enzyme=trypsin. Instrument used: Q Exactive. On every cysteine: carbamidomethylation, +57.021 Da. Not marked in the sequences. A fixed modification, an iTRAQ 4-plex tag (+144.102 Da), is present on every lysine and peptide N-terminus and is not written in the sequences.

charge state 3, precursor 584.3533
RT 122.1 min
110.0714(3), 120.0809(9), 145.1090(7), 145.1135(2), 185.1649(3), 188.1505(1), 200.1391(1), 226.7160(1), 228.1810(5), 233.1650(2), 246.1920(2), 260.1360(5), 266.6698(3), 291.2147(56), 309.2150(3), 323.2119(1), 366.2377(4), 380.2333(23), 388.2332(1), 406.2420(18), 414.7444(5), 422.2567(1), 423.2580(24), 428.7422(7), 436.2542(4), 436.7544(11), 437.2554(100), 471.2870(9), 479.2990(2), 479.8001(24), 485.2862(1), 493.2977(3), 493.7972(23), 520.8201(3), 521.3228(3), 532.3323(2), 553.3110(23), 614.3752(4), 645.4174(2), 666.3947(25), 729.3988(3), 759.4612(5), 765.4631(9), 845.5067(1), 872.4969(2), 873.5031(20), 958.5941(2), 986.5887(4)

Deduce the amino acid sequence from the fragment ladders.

The precursor sits at m/z 584.3533 with charge 3+, so the neutral mass is 1750.038 Da.

y ladder, read from the C-terminal end, beginning with water plus a proton (19.018):
y1 291.2147: +272.1969 = K(+144.10)
y2 406.2420: +115.0273 = D
y3 553.3110: +147.0690 = F
y4 666.3947: +113.0837 = L/I
y5 765.4631: +99.0684 = V
What remains between the final y ion and the whole peptide (MH+)? 985.58 = an open gap

b ladder from the N-terminus, baseline proton = 1.007:
b1 260.1360: +259.1287 = D with the terminal +144.10
b2 532.3323: +272.1963 = K(+144.10)
b3 645.4174: +113.0851 = L/I
b4 759.4612: +114.0438 = N
b5 873.5031: +114.0419 = N
b6 986.5887: +113.0856 = L/I

matched_peptide = DKLNNLVLFDK; calculated_mass = 1750.035 Da. The mass differences alone cannot distinguish L from I.

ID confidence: 99%
Explained peaks: 291.2147 is y1, 406.2420 is y2, 553.3110 is y3, 666.3947 is y4, 765.4631 is y5, 260.1360 is b1, 532.3323 is b2, 266.6698 is b2++, 645.4174 is b3, 323.2119 is b3++, 759.4612 is b4, 380.2333 is b4++, 873.5031 is b5, 437.2554 is b5++, 986.5887 is b6, 493.7972 is b6++, 388.2332 is y2-H2O, 428.7422 is b5-NH3++, 485.2862 is b6-NH3++, 845.5067 is a5, 958.5941 is a6, 614.3752 is internal KLNN, 120.0809 is imm F, 145.1090 is cleaved tag